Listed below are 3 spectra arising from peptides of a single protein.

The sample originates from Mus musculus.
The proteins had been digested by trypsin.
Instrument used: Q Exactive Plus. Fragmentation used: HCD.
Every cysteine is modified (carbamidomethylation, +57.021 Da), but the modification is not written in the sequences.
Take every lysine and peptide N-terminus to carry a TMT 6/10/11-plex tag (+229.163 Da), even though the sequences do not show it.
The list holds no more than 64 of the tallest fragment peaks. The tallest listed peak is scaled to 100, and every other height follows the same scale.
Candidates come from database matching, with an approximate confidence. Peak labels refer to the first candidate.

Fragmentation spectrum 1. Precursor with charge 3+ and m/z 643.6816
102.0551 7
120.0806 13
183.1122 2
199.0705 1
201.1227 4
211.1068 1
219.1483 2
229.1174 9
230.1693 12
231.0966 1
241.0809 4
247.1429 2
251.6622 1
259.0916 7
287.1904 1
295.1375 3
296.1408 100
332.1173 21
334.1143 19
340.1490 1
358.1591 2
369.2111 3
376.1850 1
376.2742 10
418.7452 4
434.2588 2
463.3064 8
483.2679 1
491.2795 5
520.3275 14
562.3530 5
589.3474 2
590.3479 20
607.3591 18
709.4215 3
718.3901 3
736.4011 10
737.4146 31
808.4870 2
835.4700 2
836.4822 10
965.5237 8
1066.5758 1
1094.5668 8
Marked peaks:
| m/z | ion |
|---|---|
| 376.2742 | y1 +K |
| 463.3064 | y2 +S |
| 520.3275 | y3 +G |
| 607.3591 | y4 +S |
| 736.4011 | y5 +E |
| 835.4700 | y6 +V |
| 287.1904 | b1 +G |
| 434.2588 | b2 +F |
| 491.2795 | b3 +G |
| 590.3479 | b4 +V |
| 737.4146 | b5 +F |
| 836.4822 | b6 +V |
| 965.5237 | b7 +E |
| 1094.5668 | b8 +E |
| 251.6622 | y3-H2O 2+ |
| 589.3474 | y4-H2O |
| 718.3901 | y5-H2O |
| 562.3530 | a4 |
| 709.4215 | a5 |
| 808.4870 | a6 |
| 1066.5758 | a8 |
| 201.1227 | internal-VE-CO |
| 211.1068 | internal-VE-H2O |
| 219.1483 | internal-VF-CO |
| 229.1174 | internal-VE |
| 231.0966 | internal-EE-CO |
| 241.0809 | internal-EE-H2O |
| 247.1429 | internal-VF |
| 259.0916 | internal-EE |
| 340.1490 | internal-VEE-H2O |
| 358.1591 | internal-VEE |
| 376.1850 | internal-FVE |
| 102.0551 | Imm-E |
| 120.0806 | Imm-F |
| 230.1693 | tag ion |
Candidate: GFGVFVEEVESGSK (secure)

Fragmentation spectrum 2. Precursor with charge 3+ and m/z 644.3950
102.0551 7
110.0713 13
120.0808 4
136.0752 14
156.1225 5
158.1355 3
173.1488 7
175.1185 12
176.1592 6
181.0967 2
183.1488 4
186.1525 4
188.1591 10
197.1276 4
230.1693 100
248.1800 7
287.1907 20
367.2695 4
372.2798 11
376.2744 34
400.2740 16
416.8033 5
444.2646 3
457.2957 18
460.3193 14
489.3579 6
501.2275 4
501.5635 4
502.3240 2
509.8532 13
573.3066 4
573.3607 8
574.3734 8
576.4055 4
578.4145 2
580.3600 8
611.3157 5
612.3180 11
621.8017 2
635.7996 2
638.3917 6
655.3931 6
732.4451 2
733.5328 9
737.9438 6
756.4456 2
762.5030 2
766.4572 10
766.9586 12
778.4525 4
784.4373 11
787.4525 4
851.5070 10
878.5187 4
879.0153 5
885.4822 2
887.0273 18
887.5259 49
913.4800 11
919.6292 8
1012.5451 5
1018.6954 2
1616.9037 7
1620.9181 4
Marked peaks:
| m/z | ion |
|---|---|
| 376.2744 | y1 +K |
| 733.5328 | y2 +K |
| 367.2695 | y2 2+ |
| 416.8033 | y3 2+ +V |
| 919.6292 | y4 +S |
| 460.3193 | y4 2+ |
| 1018.6954 | y5 +V |
| 509.8532 | y5 2+ |
| 574.3734 | y6 2+ +E |
| 737.9438 | y9 2+ +PTE |
| 766.4572 | y10 2+ +G |
| 287.1907 | b1 +G |
| 400.2740 | b2 +L |
| 457.2957 | b3 +G |
| 655.3931 | b5 +PT |
| 784.4373 | b6 +E |
| 913.4800 | b7 +E |
| 1012.5451 | b8 +V |
| 778.4525 | b11 2+ +SVK |
| 372.2798 | a2 |
| 756.4456 | a6 |
| 885.4822 | a7 |
| 638.3917 | prec-H2O 3+ |
| 102.0551 | Imm-E |
| 230.1693 | tag ion |
| 766.9586 | y10 2+ isotope |
Candidate: GLGPTEEVSVKK (secure)

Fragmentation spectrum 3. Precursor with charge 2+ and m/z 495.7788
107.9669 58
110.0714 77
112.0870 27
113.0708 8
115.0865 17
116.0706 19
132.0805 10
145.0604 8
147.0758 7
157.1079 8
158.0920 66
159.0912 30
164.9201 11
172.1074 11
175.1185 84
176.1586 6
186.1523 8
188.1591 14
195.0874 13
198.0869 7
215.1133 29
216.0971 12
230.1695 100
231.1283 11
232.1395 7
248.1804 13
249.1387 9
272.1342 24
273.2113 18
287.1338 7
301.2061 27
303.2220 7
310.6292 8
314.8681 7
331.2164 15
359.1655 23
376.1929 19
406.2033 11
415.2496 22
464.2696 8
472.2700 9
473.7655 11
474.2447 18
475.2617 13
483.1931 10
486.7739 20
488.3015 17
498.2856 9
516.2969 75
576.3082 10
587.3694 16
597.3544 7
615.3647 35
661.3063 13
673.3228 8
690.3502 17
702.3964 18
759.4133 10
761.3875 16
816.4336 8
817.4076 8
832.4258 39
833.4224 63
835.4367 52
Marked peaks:
| m/z | ion |
|---|---|
| 175.1185 | y1 +R |
| 232.1395 | y2 +G |
| 376.1929 | y4 +SG |
| 475.2617 | y5 +V |
| 576.3082 | y6 +T |
| 690.3502 | y7 +N |
| 301.2061 | b1 +A |
| 415.2496 | b2 +N |
| 516.2969 | b3 +T |
| 615.3647 | b4 +V |
| 702.3964 | b5 +S |
| 759.4133 | b6 +G |
| 816.4336 | b7 +G |
| 157.1079 | y1-H2O |
| 158.0920 | y1-NH3 |
| 215.1133 | y2-NH3 |
| 272.1342 | y3-NH3 |
| 359.1655 | y4-NH3 |
| 673.3228 | y7-NH3 |
| 498.2856 | b3-H2O |
| 597.3544 | b4-H2O |
| 273.2113 | a1 |
| 488.3015 | a3 |
| 587.3694 | a4 |
| 486.7739 | prec-H2O 2+ |
| 145.0604 | internal-SG |
| 198.0869 | internal-NT-H2O |
| 216.0971 | internal-NT |
| 112.0870 | Imm-R-NH3 |
| 230.1695 | tag ion |
Candidate: ANTVSGGR (secure)

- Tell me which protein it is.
  Rap guanine nucleotide exchange factor (GEF) 6 (Rapgef6, Q5NCJ1).